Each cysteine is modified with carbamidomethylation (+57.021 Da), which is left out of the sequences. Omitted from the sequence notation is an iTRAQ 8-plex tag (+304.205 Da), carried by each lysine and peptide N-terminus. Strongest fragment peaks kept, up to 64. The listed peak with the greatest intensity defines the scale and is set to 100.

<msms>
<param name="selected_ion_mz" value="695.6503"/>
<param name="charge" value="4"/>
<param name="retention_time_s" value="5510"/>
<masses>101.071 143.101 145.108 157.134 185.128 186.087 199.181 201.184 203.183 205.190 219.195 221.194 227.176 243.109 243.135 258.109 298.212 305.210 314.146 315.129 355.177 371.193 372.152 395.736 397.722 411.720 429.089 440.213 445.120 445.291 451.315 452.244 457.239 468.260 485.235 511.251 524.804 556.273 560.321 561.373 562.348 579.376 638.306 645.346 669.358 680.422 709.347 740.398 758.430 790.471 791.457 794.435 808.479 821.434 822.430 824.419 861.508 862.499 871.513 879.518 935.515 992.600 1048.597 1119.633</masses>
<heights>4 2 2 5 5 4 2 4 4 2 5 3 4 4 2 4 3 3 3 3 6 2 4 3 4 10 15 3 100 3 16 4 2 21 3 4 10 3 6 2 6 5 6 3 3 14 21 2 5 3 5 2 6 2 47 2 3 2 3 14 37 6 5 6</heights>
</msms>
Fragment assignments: 822.430 b5 | 935.515 b6 | 709.347 b4 | 451.315 y1 | 680.422 y3 | 879.518 y5 | 992.600 y6 | 1119.633 b8 | 808.479 y4 | 638.306 b3 | 562.348 y2-NH3 | 157.134 AI-CO internal | 758.430 b5-CH4SO | 1048.597 b7 | 791.457 y4-NH3 | 185.128 AI internal | 579.376 y2 | 243.109 GGQ internal | 372.152 GGQE internal | 452.244 b1 | 101.071 imm. Q | 258.109 QE internal | 186.087 GQ internal | 227.176 II internal | 298.212 AII internal | 645.346 b4-CH4SO | 871.513 b6-CH4SO | 305.210 cleaved tag | 790.471 y4-H2O | 315.129 GQE internal | 314.146 AGGQ internal | 861.508 y5-H2O | 395.736 y4-H2O 2+ | 371.193 QEL internal | 199.181 II-CO internal | 862.499 y5-H2O iso1 | 794.435 a5 | 243.135 EL internal
Assignment: M(ox)ADAIILAIAGGQELLAQTQK [very high]
PTMs: oxidation on M1 | Elemental formula: C108[13C]14H211N31[15N]2O37S | Theoretical neutral mass: 2778.5775 Da | Precursor mass error: -1.9 ppm | Bonds covered: 13 of 20 | Source protein: Protein transport protein Sec31A (Sec31a, Q9Z2Q1) | Protein positions: 595-615 | Observed mass: 2778.572 Da | Order not shown by the fragments: A2-D3, I9-L15

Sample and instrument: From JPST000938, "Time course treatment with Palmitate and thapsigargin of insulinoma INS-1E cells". Species: Rattus rattus. Experimental condition: material: INS-1E insulinoma cells; strain: INS-1E. Digest: trypsin. Setup: LTQ Orbitrap Velos, HCD.